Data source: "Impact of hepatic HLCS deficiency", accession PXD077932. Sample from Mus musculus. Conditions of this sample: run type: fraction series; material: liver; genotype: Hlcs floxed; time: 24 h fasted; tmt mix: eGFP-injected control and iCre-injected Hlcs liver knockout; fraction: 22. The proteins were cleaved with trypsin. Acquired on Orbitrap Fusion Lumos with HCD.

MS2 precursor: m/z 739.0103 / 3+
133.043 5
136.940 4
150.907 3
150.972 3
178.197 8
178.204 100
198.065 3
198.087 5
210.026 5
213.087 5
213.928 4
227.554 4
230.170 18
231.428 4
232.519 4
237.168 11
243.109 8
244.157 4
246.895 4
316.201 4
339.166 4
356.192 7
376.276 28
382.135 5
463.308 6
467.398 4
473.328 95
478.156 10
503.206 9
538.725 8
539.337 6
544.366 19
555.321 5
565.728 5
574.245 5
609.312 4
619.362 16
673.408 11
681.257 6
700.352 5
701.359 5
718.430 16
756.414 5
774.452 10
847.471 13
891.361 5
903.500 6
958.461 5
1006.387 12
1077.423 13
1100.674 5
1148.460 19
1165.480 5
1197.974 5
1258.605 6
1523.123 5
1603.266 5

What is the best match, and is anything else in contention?
QNLEGDHNDAAM[Oxidation]ETEAPK[TMT6plex]
Reliability: 0.99

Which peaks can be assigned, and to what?
473.328 y2
376.276 y1
544.366 y3
1148.460 b11-NH3
230.170 cleaved tag
1077.423 b10-NH3
1006.387 b9-NH3
673.408 y4
237.168 y2++
774.452 y5
503.206 b9-H2O++
538.725 b10-H2O++
243.109 b2
356.192 b3
903.500 y6
1165.480 b11
574.245 b11-H2O++
891.361 b8-NH3
339.166 b3-NH3

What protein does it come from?
Heat shock 70 kDa protein 4L (Hspa4l, P48722), residues 501 to 518.